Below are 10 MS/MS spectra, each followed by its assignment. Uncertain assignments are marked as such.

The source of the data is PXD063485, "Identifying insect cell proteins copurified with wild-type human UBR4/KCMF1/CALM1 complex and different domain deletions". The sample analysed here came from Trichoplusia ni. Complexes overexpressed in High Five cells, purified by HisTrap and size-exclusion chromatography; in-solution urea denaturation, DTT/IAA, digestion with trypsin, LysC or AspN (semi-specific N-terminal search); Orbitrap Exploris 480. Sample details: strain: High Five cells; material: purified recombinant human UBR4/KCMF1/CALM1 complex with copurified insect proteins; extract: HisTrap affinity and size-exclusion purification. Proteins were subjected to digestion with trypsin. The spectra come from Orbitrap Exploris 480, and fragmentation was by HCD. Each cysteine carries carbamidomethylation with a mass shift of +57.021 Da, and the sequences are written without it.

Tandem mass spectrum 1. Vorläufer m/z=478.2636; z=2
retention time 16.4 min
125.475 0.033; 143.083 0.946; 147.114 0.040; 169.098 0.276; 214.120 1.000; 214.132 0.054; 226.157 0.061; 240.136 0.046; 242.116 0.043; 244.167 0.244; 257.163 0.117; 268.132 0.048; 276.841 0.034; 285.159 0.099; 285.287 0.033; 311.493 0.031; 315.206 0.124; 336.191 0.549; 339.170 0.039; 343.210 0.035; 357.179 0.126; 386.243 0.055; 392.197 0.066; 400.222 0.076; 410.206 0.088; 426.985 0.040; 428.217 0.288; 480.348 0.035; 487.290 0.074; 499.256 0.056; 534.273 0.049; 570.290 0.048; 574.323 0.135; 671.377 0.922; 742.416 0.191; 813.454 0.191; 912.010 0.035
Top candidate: AAAAPSTAAPK
Assignment confidence: confident, 99%
Calculated mass: 954.5134 Da
Intensity explained: 87%
Protein's organism: Trichoplusia ni
Fragment assignments: 143.083 -> b2, 147.114 -> y1, 169.098 -> internal AP, 214.120 -> b3, 226.157 -> y2-18, 240.136 -> internal AAP, 244.167 -> y2, 257.163 -> a4, 285.159 -> b4, 315.206 -> y3, 336.191 -> y7(2+), 357.179 -> internal APST, 386.243 -> y4, 428.217 -> internal PSTAA, 487.290 -> y5, 570.290 -> b7, 574.323 -> y6, 671.377 -> y7, 742.416 -> y8, 813.454 -> y9

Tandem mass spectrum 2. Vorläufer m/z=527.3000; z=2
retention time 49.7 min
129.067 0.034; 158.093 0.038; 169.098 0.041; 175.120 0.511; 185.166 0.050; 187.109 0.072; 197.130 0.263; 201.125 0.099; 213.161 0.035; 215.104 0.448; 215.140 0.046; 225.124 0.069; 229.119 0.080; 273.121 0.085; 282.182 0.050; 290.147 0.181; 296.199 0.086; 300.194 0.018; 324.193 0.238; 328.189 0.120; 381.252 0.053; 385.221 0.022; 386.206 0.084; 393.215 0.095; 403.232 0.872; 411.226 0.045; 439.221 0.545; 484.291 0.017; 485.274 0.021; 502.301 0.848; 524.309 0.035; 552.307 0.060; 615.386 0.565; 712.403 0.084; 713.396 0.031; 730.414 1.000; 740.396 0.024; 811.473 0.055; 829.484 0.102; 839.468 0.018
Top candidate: (-18.01)-EIVDLVLDR
Assignment confidence: likely, 75%
Competing matches: another sequence or form (unlikely, 25%)
Fragment assignments: 158.093 -> y1-17, 175.120 -> y1, 185.166 -> internal IV-28, 187.109 -> internal VD-28, 197.130 -> a2, 201.125 -> internal DL-28, 213.161 -> internal IV, 215.104 -> internal VD, 225.124 -> b2, 229.119 -> internal DL, 273.121 -> y2-17, 290.147 -> y2, 296.199 -> a3, 324.193 -> b3, 328.189 -> internal IVD, 385.221 -> y3-18, 386.206 -> y3-17, 403.232 -> y3, 411.226 -> a4, 439.221 -> b4, 484.291 -> y4-18, 485.274 -> y4-17, 502.301 -> y4, 524.309 -> a5, 552.307 -> b5, 615.386 -> y5, 712.403 -> y6-18, 730.414 -> y6, 811.473 -> y7-18, 829.484 -> y7

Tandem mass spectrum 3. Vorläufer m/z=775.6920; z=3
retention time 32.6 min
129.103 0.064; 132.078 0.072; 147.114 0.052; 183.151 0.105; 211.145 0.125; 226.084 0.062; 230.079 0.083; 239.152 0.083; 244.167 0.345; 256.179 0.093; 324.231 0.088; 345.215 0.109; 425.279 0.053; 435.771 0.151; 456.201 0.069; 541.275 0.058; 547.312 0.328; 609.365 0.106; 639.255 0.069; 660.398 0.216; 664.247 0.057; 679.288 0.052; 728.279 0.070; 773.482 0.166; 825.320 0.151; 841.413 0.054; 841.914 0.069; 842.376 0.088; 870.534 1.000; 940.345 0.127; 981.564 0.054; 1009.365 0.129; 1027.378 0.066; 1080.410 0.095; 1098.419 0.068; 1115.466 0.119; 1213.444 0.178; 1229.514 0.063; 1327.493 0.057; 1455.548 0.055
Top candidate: VRTS(+79.97)DGEDSADNQPLITTTPK
Assignment confidence: likely, 65%
Competing matches: VRT(+79.97)SDGEDSADNQPLITTTPK (unlikely, 35%)
Too few site-determining ions to place the modification firmly.
Protein's organism: Trichoplusia ni
Fragment assignments (top candidate): 129.103 -> y1-18, 147.114 -> y1, 183.151 -> internal PL-28, 211.145 -> internal PL, 230.079 -> internal DN, 239.152 -> b2-17, 244.167 -> y2, 256.179 -> b2, 324.231 -> internal PLI, 345.215 -> y3, 425.279 -> internal PLIT, 435.771 -> y8(2+), 541.275 -> b5-98, 547.312 -> y5, 639.255 -> b5, 660.398 -> y6, 664.247 -> b12(2+), 679.288 -> b13-98(2+), 728.279 -> b13(2+), 773.482 -> y7, 825.320 -> b7, 842.376 -> b8-98, 870.534 -> y8, 940.345 -> b8, 981.564 -> y9-17, 1009.365 -> b9-18, 1027.378 -> b9, 1080.410 -> b10-18, 1098.419 -> b10, 1115.466 -> b11-98, 1213.444 -> b11, 1229.514 -> b12-98, 1327.493 -> b12, 1455.548 -> b13

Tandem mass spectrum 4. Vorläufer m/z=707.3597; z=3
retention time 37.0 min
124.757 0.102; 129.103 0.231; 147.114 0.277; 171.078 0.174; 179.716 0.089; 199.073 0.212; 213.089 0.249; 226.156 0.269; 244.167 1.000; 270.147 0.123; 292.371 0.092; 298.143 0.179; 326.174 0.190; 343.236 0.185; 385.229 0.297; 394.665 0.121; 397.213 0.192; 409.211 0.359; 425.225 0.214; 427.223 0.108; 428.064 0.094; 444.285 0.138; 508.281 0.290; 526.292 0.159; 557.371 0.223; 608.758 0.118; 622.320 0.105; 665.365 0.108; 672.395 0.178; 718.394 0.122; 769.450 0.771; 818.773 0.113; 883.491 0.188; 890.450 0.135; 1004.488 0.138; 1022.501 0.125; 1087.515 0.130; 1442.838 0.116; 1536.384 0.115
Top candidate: ESVVLHAN(+0.98)GNTNNPDLTVPK
Assignment confidence: likely, 65%
Competing matches: ESVVLHANGN(+0.98)TNNPDLTVPK (unlikely, 25%)
Protein's organism: Trichoplusia ni
Fragment assignments (top candidate): 129.103 -> y1-18, 147.114 -> y1, 199.073 -> b2-18, 213.089 -> internal PD, 226.156 -> y2-18, 244.167 -> y2, 298.143 -> b3-18, 326.174 -> internal PDL, 343.236 -> y3, 385.229 -> y7(2+), 397.213 -> b4-18, 427.223 -> internal PDLT, 444.285 -> y4, 526.292 -> internal PDLTV, 557.371 -> y5, 665.365 -> b6, 672.395 -> y6, 718.394 -> b7-18, 769.450 -> y7, 883.491 -> y8, 890.450 -> b9-18, 1004.488 -> b10-18, 1022.501 -> b10

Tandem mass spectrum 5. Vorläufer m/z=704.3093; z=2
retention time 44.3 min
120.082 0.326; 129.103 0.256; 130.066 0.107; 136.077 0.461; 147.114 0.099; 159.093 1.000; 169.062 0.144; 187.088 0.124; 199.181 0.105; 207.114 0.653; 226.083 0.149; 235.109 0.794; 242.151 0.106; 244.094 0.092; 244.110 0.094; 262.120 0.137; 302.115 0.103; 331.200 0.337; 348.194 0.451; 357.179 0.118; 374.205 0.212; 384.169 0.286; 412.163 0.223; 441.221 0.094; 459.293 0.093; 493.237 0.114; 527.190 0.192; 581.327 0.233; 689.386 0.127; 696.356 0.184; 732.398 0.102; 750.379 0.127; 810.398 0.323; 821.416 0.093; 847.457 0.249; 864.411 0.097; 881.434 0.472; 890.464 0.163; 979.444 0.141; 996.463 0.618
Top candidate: AN(-17.03)GWDANDMFRK
Assignment confidence: likely, 75%
Competing matches: another sequence or form (unlikely, 25%)
Fragment assignments: 120.082 -> imm(F), 129.103 -> y1-18, 147.114 -> y1, 159.093 -> imm(W), 169.062 -> b2, 226.083 -> b3, 244.110 -> internal GW, 302.115 -> internal WD, 384.169 -> a4, 412.163 -> b4, 441.221 -> y7(2+), 527.190 -> b5, 581.327 -> y4, 696.356 -> y5, 810.398 -> y6, 864.411 -> y7-17, 881.434 -> y7, 979.444 -> y8-17, 996.463 -> y8

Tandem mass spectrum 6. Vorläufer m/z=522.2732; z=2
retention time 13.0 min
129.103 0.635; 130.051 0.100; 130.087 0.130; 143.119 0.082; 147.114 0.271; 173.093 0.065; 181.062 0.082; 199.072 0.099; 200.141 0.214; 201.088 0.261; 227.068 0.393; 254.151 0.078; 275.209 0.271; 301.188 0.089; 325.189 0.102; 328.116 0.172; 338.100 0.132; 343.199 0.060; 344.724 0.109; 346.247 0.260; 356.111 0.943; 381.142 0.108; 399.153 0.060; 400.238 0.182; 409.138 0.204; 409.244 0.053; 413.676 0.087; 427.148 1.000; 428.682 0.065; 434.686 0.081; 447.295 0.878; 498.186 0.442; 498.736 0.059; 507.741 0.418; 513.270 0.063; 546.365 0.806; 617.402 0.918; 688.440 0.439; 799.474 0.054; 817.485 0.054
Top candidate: ED(-18.01)EAAVTAKK
Assignment confidence: possible, 45%
Competing matches: E(-18.01)DEAAVTAKK (unlikely, 35%); EDE(-18.01)AAVTAKK (unlikely, 10%)
Too few site-determining ions to place the modification firmly.
Protein's organism: Trichoplusia ni
Fragment assignments (top candidate): 129.103 -> y1-18, 130.087 -> y1-17, 147.114 -> y1, 173.093 -> internal TA, 199.072 -> a2, 200.141 -> internal AK, 201.088 -> internal EA, 227.068 -> b2, 275.209 -> y2, 301.188 -> internal TAK, 328.116 -> a3, 338.100 -> b3-18, 343.199 -> internal AAVT, 344.724 -> y7(2+), 346.247 -> y3, 356.111 -> b3, 399.153 -> a4, 400.238 -> y8-18(2+), 409.138 -> b4-18, 409.244 -> y8(2+), 427.148 -> b4, 447.295 -> y4, 498.186 -> b5, 513.270 -> precursor-18(2+), 546.365 -> y5, 617.402 -> y6, 688.440 -> y7, 799.474 -> y8-18, 817.485 -> y8

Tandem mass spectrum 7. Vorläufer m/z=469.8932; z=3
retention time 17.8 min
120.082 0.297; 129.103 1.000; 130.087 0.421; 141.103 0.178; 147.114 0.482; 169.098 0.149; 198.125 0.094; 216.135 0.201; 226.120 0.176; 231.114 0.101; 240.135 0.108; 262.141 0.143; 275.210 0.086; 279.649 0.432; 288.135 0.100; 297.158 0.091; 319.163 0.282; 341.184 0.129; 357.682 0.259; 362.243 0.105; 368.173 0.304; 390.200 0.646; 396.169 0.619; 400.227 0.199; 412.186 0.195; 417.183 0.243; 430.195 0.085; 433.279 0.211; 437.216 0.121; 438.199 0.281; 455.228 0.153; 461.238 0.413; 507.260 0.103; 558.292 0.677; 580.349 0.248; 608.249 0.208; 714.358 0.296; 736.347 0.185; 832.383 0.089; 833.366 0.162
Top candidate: (-18.01)-EFHPDKNPAAGDK
Assignment confidence: likely, 70%
Competing matches: another sequence or form (unlikely, 30%)
Fragment assignments: 120.082 -> imm(F), 129.103 -> y1-18, 130.087 -> y1-17, 141.103 -> internal PA-28, 147.114 -> y1, 169.098 -> internal PA, 231.114 -> a2, 240.135 -> internal PAA, 262.141 -> y2, 279.649 -> y6(2+), 297.158 -> internal PAAG, 319.163 -> y3, 341.184 -> internal PDK, 368.173 -> a3, 390.200 -> y4, 396.169 -> b3, 412.186 -> internal PAAGD, 417.183 -> b7-17(2+), 455.228 -> internal PDKN, 461.238 -> y5, 558.292 -> y6, 608.249 -> b5, 736.347 -> b6, 832.383 -> b7-18, 833.366 -> b7-17

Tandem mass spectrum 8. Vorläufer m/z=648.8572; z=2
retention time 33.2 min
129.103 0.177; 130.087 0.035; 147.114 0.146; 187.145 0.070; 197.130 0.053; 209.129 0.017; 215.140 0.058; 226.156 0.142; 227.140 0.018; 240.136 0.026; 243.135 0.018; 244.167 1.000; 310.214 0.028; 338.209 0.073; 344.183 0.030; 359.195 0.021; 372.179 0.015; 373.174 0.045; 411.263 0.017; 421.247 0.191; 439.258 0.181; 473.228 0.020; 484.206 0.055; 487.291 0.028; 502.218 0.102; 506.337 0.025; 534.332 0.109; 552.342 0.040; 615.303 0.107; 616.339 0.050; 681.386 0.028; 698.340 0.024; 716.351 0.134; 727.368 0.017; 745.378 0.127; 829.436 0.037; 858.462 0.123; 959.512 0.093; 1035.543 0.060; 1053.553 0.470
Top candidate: (-18.01)-ELLTLEEKDPK
Assignment confidence: likely, 70%
Competing matches: another sequence or form (unlikely, 30%)
Fragment assignments: 129.103 -> y1-18, 130.087 -> y1-17, 147.114 -> y1, 187.145 -> internal LT-28, 197.130 -> a2, 215.140 -> internal LT, 226.156 -> y2-18, 227.140 -> y2-17, 243.135 -> internal LE, 244.167 -> y2, 310.214 -> a3, 338.209 -> b3, 344.183 -> internal TLE, 359.195 -> y3, 372.179 -> internal LEE, 373.174 -> internal EKD, 411.263 -> a4, 421.247 -> b4-18, 439.258 -> b4, 473.228 -> internal TLEE, 487.291 -> y4, 502.218 -> internal EEKD, 534.332 -> b5-18, 552.342 -> b5, 616.339 -> y5, 681.386 -> b6, 727.368 -> y6-18, 745.378 -> y6, 858.462 -> y7, 959.512 -> y8, 1035.543 -> b9-18, 1053.553 -> b9

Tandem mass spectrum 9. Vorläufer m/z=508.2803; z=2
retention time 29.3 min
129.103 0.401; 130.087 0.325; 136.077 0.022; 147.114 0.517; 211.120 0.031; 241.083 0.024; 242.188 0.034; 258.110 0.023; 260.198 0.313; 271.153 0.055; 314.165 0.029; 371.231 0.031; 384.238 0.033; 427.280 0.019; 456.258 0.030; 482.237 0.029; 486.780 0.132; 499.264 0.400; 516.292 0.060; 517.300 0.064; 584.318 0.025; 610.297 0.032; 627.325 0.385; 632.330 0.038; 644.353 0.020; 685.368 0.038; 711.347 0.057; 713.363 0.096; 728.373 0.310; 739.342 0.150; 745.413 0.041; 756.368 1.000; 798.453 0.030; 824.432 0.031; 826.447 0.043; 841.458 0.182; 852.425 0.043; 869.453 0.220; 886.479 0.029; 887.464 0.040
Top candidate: (+43.01)-ARLDQELK
Assignment confidence: probable, 90%
Calculated mass: 1014.5458 Da
Intensity explained: 86%
Protein's organism: Trichoplusia ni
Fragment assignments: 129.103 -> y1-18, 130.087 -> y1-17, 147.114 -> y1, 242.188 -> y2-18, 258.110 -> internal QE, 260.198 -> y2, 271.153 -> b2, 314.165 -> b5(2+), 371.231 -> y3-18, 384.238 -> b3, 482.237 -> b4-17, 499.264 -> b4, 517.300 -> y4, 610.297 -> b5-17, 627.325 -> b5, 632.330 -> y5, 728.373 -> a6, 739.342 -> b6-17, 745.413 -> y6, 756.368 -> b6, 841.458 -> a7, 852.425 -> b7-17, 869.453 -> b7

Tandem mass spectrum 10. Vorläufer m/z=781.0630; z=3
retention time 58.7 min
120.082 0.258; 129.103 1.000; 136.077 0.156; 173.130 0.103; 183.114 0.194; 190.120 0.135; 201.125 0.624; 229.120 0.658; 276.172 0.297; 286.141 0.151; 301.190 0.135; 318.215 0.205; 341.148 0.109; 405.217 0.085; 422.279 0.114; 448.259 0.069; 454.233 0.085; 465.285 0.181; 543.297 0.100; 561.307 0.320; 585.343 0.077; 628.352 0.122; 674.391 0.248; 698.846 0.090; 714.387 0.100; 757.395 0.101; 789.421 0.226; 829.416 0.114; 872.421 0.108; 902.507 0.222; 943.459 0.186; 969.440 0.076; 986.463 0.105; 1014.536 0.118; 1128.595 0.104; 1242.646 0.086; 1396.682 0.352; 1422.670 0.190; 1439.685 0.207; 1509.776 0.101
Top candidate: IDLGDFKLPENLNDEYFK(+43.01)K
Assignment confidence: probable, 90%
Calculated mass: 2340.1638 Da
Intensity explained: 69%
Protein's organism: Trichoplusia ni
Fragment assignments: 120.082 -> imm(F), 129.103 -> y1-18, 136.077 -> imm(Y), 201.125 -> a2, 229.120 -> b2, 276.172 -> internal FK, 286.141 -> internal DLG, 301.190 -> y2-17, 318.215 -> y2, 341.148 -> internal PEN, 448.259 -> y3-17, 454.233 -> internal LPEN, 465.285 -> y3, 628.352 -> y4, 757.395 -> y5, 789.421 -> b7, 872.421 -> y6, 902.507 -> b8, 969.440 -> y7-17, 986.463 -> y7, 1128.595 -> b10, 1242.646 -> b11, 1422.670 -> y11-17, 1439.685 -> y11